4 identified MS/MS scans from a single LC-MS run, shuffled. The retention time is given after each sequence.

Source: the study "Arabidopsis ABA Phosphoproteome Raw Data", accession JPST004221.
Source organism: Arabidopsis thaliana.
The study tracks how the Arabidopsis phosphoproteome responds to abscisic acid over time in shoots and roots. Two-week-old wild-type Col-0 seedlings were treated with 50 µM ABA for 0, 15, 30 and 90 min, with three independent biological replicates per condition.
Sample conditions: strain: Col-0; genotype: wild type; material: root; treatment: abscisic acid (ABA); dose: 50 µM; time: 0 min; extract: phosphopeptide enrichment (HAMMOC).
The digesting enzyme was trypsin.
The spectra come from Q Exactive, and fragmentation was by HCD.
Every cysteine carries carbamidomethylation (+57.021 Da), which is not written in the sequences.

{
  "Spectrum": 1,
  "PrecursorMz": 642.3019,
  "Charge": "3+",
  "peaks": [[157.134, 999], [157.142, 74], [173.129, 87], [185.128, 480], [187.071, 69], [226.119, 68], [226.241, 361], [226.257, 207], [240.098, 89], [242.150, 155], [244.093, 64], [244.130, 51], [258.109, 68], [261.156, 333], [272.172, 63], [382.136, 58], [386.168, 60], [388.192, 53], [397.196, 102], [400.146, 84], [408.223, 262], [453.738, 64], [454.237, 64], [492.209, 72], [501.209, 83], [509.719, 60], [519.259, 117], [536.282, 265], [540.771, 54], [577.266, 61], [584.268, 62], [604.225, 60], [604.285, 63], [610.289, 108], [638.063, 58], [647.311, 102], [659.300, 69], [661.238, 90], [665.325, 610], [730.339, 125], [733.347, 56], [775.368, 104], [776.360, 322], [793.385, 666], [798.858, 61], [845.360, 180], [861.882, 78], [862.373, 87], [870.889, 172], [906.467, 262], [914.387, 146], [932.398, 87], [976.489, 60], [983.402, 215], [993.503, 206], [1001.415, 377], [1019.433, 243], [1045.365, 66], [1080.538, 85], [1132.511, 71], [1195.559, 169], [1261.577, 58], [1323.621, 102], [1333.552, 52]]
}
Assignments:
261.156: y2+ +NK
408.223: y3+ +F
536.282: y4+ +Q
665.325: y5+ +E
793.385: y6+ +Q
397.196: y6++
906.467: y7+ +L
453.738: y7++
993.503: y8+ +S
1080.538: y9+ +S
540.771: y9++
1195.559: y10+ +D
1323.621: y12+ +GA
798.858: y15++ +GSE
870.889: y17++ +GS
185.128: b2+ +AI
242.150: b3+ +G
659.300: b8+
730.339: b9+ +A
845.360: b10+ +D
932.398: b11+ +S
1019.433: b12+ +S
1132.511: b13+ +L
244.130: y2-NH3+
519.259: y4-NH3+
647.311: y5-H2O+
775.368: y6-H2O+
776.360: y6-NH3+
388.192: y6-H2O++
861.882: y17-H2O++
862.373: y17-NH3++
584.268: b7-H2O+
914.387: b11-H2O+
1001.415: b12-H2O+
157.134: a2+
187.071: int(EG)
240.098: int(QE-H2O)
244.093: int(GAD)
258.109: int(QE)
386.168: int(QEQ)
454.237: y7++ iso1
Proposed peptide: AIGSGSEGADSSLQEQFNK - 0.99
RT: 55.2 min

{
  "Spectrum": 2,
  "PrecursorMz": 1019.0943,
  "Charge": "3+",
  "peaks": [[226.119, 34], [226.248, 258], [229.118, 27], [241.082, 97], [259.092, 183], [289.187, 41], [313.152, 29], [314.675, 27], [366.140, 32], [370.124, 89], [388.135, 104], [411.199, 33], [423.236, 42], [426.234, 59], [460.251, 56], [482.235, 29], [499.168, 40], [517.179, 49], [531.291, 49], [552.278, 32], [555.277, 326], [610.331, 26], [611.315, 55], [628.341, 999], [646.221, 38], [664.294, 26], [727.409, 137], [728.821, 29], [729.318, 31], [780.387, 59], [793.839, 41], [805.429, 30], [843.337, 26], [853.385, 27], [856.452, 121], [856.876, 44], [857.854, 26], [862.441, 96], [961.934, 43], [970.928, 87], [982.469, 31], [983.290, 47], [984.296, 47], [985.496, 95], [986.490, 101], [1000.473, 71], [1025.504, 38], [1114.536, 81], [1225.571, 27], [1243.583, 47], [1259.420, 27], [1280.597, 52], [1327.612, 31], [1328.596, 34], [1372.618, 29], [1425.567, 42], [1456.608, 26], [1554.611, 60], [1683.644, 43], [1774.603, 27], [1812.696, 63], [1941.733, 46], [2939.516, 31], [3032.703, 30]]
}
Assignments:
289.187: y3+ +AAK
460.251: y5+ +GN
531.291: y6+ +A
628.341: y7+ +P
314.675: y7++
727.409: y8+ +V
856.452: y9+ +E
985.496: y10+ +E
1114.536: y11+ +E
1243.583: y12+ +E
1372.618: y13+ +E
313.152: b3+ +TPN
426.234: b4+ +I
555.277: b5+ +E
780.387: b7+ +PQ
1000.473: b9+ +GY
1425.567: b12+ +S[+79.9663]EE
1554.611: b13+ +E
1683.644: b14+ +E
1812.696: b15+ +E
1941.733: b16+ +E
611.315: y7-NH3+
1225.571: y12-H2O+
982.469: b9-H2O+
1456.608: b13-H3PO4+
226.119: int(PQ)
229.118: int(EV)
241.082: int(EE-H2O)
259.092: int(EE)
370.124: int(EEE-H2O)
388.135: int(EEE)
411.199: int(PAGNA)
482.235: int(PAGNAA)
517.179: int(EEEE)
Proposed peptide: TPNIEPQGYS[+79.9663]EEEEEEEEEVPAGNAAK - 0.98
RT: 83.1 min

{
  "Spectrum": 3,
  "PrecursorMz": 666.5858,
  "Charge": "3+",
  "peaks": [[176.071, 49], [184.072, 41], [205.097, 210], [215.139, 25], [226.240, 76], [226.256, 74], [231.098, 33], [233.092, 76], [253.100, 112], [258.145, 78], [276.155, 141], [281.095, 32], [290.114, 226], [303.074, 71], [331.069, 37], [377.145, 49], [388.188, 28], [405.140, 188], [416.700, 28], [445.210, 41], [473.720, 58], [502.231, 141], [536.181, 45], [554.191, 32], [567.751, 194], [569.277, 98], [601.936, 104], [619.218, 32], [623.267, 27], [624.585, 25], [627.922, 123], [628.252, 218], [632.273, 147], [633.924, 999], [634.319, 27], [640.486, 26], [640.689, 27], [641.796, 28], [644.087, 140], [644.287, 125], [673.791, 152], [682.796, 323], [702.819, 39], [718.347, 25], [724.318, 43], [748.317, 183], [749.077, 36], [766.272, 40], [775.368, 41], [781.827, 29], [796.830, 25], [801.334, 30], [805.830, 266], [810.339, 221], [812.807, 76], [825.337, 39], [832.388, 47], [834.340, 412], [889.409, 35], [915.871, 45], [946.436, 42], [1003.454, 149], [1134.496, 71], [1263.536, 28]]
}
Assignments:
276.155: y2+ +EK
718.347: y7+
775.368: y8+ +G
388.188: y8++
832.388: y9+ +G
416.700: y9++
889.409: y10+ +G
445.210: y10++
946.436: y11+ +G
473.720: y11++
1003.454: y12+ +G
502.231: y12++
1134.496: y13+ +M
567.751: y13++
1263.536: y14+ +E
632.273: y14++
682.796: y15++ +T
748.317: y16++ +M
805.830: y17++ +D
834.340: y18++ +G
915.871: y19++ +Y
331.069: b2+ +S[+79.9663]Y
258.145: y2-H2O+
623.267: y14-H2O++
673.791: y15-H2O++
796.830: y17-H2O++
825.337: y18-H2O++
233.092: b2-H3PO4+
290.114: b3-H3PO4+
405.140: b4-H3PO4+
536.181: b5-H3PO4+
766.272: b7-H3PO4+
812.807: b18-H3PO4++
303.074: a2+
633.924: precursor-H3PO4+++
231.098: int(TE)
Proposed peptide: S[+79.9663]YGDMTEMGGGGGGGGRDEK - 0.99
RT: 38.3 min

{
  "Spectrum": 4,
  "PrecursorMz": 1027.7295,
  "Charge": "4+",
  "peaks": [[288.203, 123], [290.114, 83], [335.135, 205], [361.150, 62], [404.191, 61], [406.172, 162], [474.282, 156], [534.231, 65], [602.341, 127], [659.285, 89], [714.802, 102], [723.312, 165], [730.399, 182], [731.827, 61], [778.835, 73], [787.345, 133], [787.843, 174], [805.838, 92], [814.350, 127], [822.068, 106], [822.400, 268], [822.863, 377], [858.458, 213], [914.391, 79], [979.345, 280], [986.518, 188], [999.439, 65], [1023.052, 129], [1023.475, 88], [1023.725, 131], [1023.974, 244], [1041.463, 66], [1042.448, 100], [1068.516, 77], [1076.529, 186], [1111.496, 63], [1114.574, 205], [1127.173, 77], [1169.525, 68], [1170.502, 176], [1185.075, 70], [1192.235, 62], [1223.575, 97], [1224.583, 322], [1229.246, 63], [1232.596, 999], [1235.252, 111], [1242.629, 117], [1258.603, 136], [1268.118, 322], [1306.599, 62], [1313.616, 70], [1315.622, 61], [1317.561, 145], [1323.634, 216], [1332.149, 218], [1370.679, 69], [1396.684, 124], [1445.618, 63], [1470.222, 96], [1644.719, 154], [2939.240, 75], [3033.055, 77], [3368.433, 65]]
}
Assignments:
288.203: y2+ +LR
474.282: y3+ +W
602.341: y4+ +Q
730.399: y5+ +Q
858.458: y6+ +Q
986.518: y7+ +Q
1114.574: y8+ +Q
1242.629: y9+ +Q
1076.529: y16++
1232.596: y19++ +PSQ
822.068: y19+++
1268.118: y20++ +A
1332.149: y21++ +Q
335.135: b3+ +GNY
406.172: b4+ +A
534.231: b5+ +Q
1323.634: y21-NH3++
404.191: int(QQF)
822.400: y19+++ iso1
Proposed peptide: GNYAQNHQQQFQQAPSQPHQYQQQQQQQQQWLR selected as M+1 - 0.90
RT: 58.3 min